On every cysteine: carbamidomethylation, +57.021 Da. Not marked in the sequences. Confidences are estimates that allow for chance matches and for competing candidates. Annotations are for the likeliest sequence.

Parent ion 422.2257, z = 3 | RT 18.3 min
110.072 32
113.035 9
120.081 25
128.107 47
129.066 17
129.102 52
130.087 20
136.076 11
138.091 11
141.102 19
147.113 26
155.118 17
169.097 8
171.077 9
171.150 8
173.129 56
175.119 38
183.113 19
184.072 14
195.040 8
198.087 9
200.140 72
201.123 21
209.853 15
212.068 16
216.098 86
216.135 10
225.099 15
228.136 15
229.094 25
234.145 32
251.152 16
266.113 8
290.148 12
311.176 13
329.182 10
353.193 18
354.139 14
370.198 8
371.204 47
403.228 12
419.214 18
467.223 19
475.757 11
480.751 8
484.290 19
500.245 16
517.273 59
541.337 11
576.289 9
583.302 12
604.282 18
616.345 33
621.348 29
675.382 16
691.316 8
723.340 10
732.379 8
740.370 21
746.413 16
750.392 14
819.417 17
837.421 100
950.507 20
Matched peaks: y1 +K = 147.11 | y2 +S = 234.15 | y3 +H = 371.20 | y4 +L = 484.29 | y5 +H = 621.35 | y5 2+ = 311.18 | y6 +E = 750.39 | y7 +S = 837.42 | y7 2+ = 419.21 | y8 +I = 950.51 | y8 2+ = 475.76 | y10 2+ +TN = 583.30 | b2 +VT = 201.12 | y1-H2O = 129.10 | y1-NH3 = 130.09 | y2-H2O = 216.14 | y3-H2O = 353.19 | y6-H2O = 732.38 | y7-H2O = 819.42 | b2-H2O = 183.11 | a2 = 173.13 | int(TNI) = 329.18 | int(SEH) = 354.14 | int(ISEH) = 467.22 | imm. H = 110.07
Top candidate: VTNISEHLHSK [99%]
Formula: C54H89N17O18
Monoisotopic mass: 1263.6571 Da
Explained intensity: 45%
Protein's organism: Clostridioides difficile
Precursor neutral mass: 1263.655 Da

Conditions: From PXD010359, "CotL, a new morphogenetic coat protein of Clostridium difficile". In terms of species, the sample is from Clostridioides difficile 630. Recorded for this sample: strain: 630; material: spores; extract: total spore proteins, urea 8 M. Protein cleavage by trypsin. Mass spectrometer: Q Exactive HF. Fragmentation method: HCD.